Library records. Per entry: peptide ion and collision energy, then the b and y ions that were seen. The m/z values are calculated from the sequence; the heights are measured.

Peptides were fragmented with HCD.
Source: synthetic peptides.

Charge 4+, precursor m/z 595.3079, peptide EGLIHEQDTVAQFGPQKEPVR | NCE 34
    175.1190   12 y1
    187.0713   3 b2
    371.2401   28 y3
    427.2481   16 y7^2
    455.7589   28 y8^2
    500.2827   16 y4
    512.2407   1 b9^2
    529.2931   48 y9^2
    550.2984   2 b5
    593.3224   14 y10^2
    628.3777   12 y5
    628.8409   100 y11^2
    655.9974   9 y17^3
    661.3228   15 b12^2
    678.3751   38 y12^2
    693.6921   3 y18^3
    728.8990   8 y13^2
    750.3940   2 y20^3
    756.4363   5 y6
    786.4125   6 y14^2
    850.4418   2 y15^2
    853.4890   20 y7
    910.5105   33 y8
    914.9630   4 y16^2
    922.4265   3 b8
    983.4925   1 y17^2
    1023.4742   3 b9
    1057.5789   28 y9
    1185.6375   2 y10
    1256.6746   3 y11

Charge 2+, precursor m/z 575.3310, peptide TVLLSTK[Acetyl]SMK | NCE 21
    147.1128   4 y1
    201.1234   63 b2
    278.1533   1 y2
    314.2074   39 b3
    365.1853   5 y3
    427.2915   12 b4
    475.2730   38 y8^2
    514.3235   3 b5
    524.8072   1 y9^2
    535.2908   3 y4
    636.3385   9 y5
    723.3705   61 y6
    836.4546   48 y7
    949.5387   100 y8

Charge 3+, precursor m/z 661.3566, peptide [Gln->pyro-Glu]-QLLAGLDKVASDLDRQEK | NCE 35
    147.1128   18 y1
    225.1234   7 b2
    276.1554   2 y2
    280.6612   12 y4^2
    338.2074   77 b3
    394.7167   18 y6^2
    404.2140   3 y3
    409.2445   23 b4
    466.2660   26 b5
    495.7462   7 y8^2
    531.2647   11 y9^2
    560.3151   16 y4
    579.3501   5 b6
    580.7990   13 y10^2
    644.8464   25 y11^2
    675.3420   15 y5
    694.3770   6 b7
    702.3599   36 y12^2
    758.9019   19 y13^2
    787.4127   100 y14^2
    788.4261   35 y6
    822.4720   3 b8
    822.9312   96 y15^2
    879.4733   9 y16^2
    903.4531   13 y7
    918.4785   6 b17^2
    921.5404   9 b9
    990.4850   38 y8
    1061.5222   59 y9
    1160.5906   26 y10
    1194.6365   4 b12
    1288.6855   2 y11

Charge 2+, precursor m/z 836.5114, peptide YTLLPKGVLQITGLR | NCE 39
    175.1190   25 y1
    265.1183   41 b2
    288.2030   4 y2
    345.2245   6 y3
    378.2024   7 b3
    446.2722   11 y4
    542.8455   8 y10^2
    559.3562   9 y5
    591.3719   4 y11^2
    687.4148   10 y6
    800.4988   22 y7
    899.5673   5 y8
    956.5887   43 y9
    1084.6837   14 y10
    1181.7365   100 y11
    1294.8206   6 y12

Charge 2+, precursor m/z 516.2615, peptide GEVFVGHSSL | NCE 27
    110.0706   2 imm. H
    132.1019   25 y1
    187.0713   71 b2
    219.1339   59 y2
    286.1397   44 b3
    306.1660   1 y3
    373.6952   5 y7^2
    423.2294   14 y8^2
    433.2082   12 b4
    443.2249   12 y4
    487.7507   2 y9^2
    500.2463   52 y5
    532.2766   2 b5
    599.3148   64 y6
    726.3569   1 b7
    746.3832   100 y7
    845.4516   33 y8

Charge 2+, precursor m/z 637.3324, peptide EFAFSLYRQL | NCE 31
    132.1019   2 y1
    260.1605   2 y2
    277.1183   33 b2
    348.1554   22 b3
    416.2616   17 y3
    463.7584   3 y7^2
    495.2238   1 b4
    579.3250   47 y4
    692.4090   34 y5
    779.4410   100 y6
    926.5094   51 y7
    997.5466   50 y8
    1014.5043   3 b8
    1144.6150   2 y9

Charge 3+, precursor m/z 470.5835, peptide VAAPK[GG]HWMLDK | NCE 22
    147.1128   4 y1
    171.1128   22 b2
    242.1499   5 b3
    262.1397   1 y2
    375.2238   1 y3
    506.2643   2 y4
    536.2739   7 y7^2
    584.8002   58 y8^2
    620.3188   100 y9^2
    632.3188   1 b10^2
    655.8373   60 y10^2
    692.3436   3 y5
    829.4025   2 y6

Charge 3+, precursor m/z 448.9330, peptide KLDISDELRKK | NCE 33
    147.1128   17 y1
    242.1863   4 b2
    272.7001   9 y4^2
    275.2078   6 y2
    337.2214   13 y5^2
    357.2133   11 b3
    394.7349   6 y6^2
    431.3089   14 y3
    438.2509   26 y7^2
    470.2973   5 b4
    494.7929   24 y8^2
    544.3929   28 y4
    552.3064   46 y9^2
    599.8431   13 b10^2
    608.8484   41 y10^2
    672.3563   12 b6
    673.4355   31 y5
    788.4625   34 y6
    875.4945   100 y7
    988.5786   19 y8
    1070.5841   6 b9
    1103.6055   14 y9

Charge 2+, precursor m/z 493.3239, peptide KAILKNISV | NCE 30
    118.0863   43 y1
    200.1394   48 b2
    205.1183   100 y2
    313.2234   43 b3
    391.2683   24 b7^2
    426.3075   31 b4
    434.7844   45 b8^2
    554.4025   26 b5
    560.3402   43 y5
    668.4454   17 b6
    673.4243   40 y6
    781.5294   45 b7
    786.5084   69 y7
    857.5455   74 y8

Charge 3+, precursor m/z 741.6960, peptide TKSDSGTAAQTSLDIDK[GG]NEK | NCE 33
    147.1128   7 y1
    230.1499   24 b2
    276.1554   3 y2
    317.1819   4 b3
    374.6772   7 b8^2
    390.1983   18 y3
    410.1958   9 b9^2
    430.7272   3 y6^2
    432.2089   7 b4
    474.2251   8 b10^2
    524.7489   6 b11^2
    544.7828   5 y8^2
    568.2650   3 b12^2
    576.2624   3 b6
    632.3362   29 y4
    638.8226   3 y10^2
    677.3101   18 b7
    747.3632   62 y5
    748.3472   51 b8
    819.3843   40 b9
    860.4472   48 y6
    947.4429   23 b10
    975.4742   100 y7
    997.4691   7 y18^2
    1048.4906   5 b11
    1088.5582   47 y8
    1135.5226   8 b12
    1175.5902   48 y9
    1276.6379   39 y10
    1363.6335   6 b14
    1404.6965   4 y11

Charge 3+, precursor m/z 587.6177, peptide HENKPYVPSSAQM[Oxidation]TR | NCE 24
    267.1088   5 b2
    385.1850   6 b6^2
    434.7192   79 b7^2
    447.2109   100 y8^2
    483.2456   8 b8^2
    496.7451   5 y9^2
    509.2467   5 b4
    526.7616   5 b9^2
    551.2606   4 y4
    570.2776   2 b10^2
    605.7962   2 b11^2
    606.2994   1 b5
    622.2977   4 y5
    626.8032   1 y11^2
    709.3298   8 y6
    747.8721   4 y13^2
    769.3628   2 b6
    796.3618   8 y7
    812.3934   4 y14^2
    868.4312   29 b7
    893.4146   50 y8
    992.4830   1 y9

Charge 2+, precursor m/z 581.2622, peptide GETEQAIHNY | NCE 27
    182.0812   8 y1
    187.0713   72 b2
    288.1190   32 b3
    296.1241   18 y2
    373.1850   6 y6^2
    417.1616   10 b4
    433.1830   100 y3
    437.7063   3 y7^2
    488.2302   34 y8^2
    490.7253   4 b9^2
    545.2202   5 b5
    546.2671   36 y4
    616.2573   10 b6
    617.3042   64 y5
    729.3414   13 b7
    745.3628   55 y6
    866.4003   5 b8
    874.4053   31 y7
    975.4531   46 y8
    980.4432   4 b9

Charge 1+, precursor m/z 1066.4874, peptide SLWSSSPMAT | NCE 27
    191.1026   2 y2
    201.1234   2 b2
    322.1431   3 y3
    387.2027   10 b3
    419.1959   100 y4
    474.2347   14 b4
    506.2279   21 y5
    593.2599   2 y6
    648.2988   12 b6
    680.2920   4 y7
    745.3515   2 b7
    866.3713   11 y8
    876.3920   4 b8
    947.4291   10 b9